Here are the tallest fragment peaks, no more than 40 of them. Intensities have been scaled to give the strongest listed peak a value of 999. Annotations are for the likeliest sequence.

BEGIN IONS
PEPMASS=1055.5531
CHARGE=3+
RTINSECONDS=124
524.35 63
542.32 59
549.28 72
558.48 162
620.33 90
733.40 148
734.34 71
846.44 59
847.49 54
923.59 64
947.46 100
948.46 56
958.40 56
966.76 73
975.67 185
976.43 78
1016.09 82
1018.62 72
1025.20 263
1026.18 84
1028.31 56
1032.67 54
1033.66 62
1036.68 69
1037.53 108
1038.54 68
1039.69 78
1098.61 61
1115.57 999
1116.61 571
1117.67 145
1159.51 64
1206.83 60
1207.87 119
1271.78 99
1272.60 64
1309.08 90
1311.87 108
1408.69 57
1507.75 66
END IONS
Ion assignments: 549.28 -> y4 | 620.33 -> y5 | 733.40 -> y6 | 846.44 -> y7 | 947.46 -> y8 | 1018.62 -> y9 | 1115.57 -> y10 | 558.48 -> y10(2+) | 1271.78 -> y12 | 1311.87 -> y25(2+) | 542.32 -> b5 | 923.59 -> b9 | 975.67 -> b19(2+) | 1025.20 -> b20(2+) | 1159.51 -> b23(2+) | 1098.61 -> y10-NH3 | 524.35 -> b5-H2O | 1016.09 -> b20-H2O(2+) | 1037.53 -> a11 | 734.34 -> y6+i | 948.46 -> y8+i | 1116.61 -> y10+i
Sequence: LLLTTPGINAASGEYEDFGVPATILANFLR with an M+1 precursor (0.90)
Modified residues: none; Monoisotopic mass: 3162.6601 Da; Explained intensity: 73%; Observed mass: 3163.637 Da (M+1 peak); Stretches of unproven order: L1-T5, P6-N9, A10-F18, N27-R30

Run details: Enzyme used for proteolysis: trypsin. MS instrument: LTQ Orbitrap Velos. Fragment tolerance: 0.5 m/z.